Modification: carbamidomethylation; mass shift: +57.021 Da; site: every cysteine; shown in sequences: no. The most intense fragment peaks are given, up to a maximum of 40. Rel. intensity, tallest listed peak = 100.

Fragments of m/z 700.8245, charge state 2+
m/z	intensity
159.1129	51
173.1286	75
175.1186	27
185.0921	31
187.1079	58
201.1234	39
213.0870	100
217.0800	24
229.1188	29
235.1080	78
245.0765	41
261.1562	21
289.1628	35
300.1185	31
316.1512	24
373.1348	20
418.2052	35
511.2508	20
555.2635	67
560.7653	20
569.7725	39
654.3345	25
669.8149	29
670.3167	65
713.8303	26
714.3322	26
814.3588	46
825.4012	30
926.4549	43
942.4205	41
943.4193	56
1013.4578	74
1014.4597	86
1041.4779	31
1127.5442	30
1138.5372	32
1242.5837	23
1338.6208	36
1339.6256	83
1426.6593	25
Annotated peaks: a2 = 235.1080, y2 = 261.1562, y4 = 511.2508, y11-H2O++ = 560.7653, y11++ = 569.7725, y8 = 825.4012, y9 = 926.4549, y10 = 1041.4779, y11 = 1138.5372
Best match: DFPDTSGGISYNK, 99%
Mods: none
Formula: C61H89N15O23
Monoisotopic mass: 1399.6256 Da
Mass error: +6.3 ppm
Bond coverage: 6 of 12
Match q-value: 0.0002
Order taken from the database: D1-F2, S6-I9, S10-Y11, N12-K13
Probable co-eluting peptide: VSIDEQSPDIAQCVHENR, 3+, precursor 699.66. Ions: y1 = 175.1186, b2 = 187.1079, y2 = 289.1628, y3 = 418.2052, y4 = 555.2635, y5 = 654.3345, y6 = 814.3588, y7 = 942.4205, y8 = 1013.4578, y11 = 1338.6208

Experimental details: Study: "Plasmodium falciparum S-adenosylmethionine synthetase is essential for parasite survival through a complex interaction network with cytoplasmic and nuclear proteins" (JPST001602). Enzyme: trypsin. Dissociation method: HCD.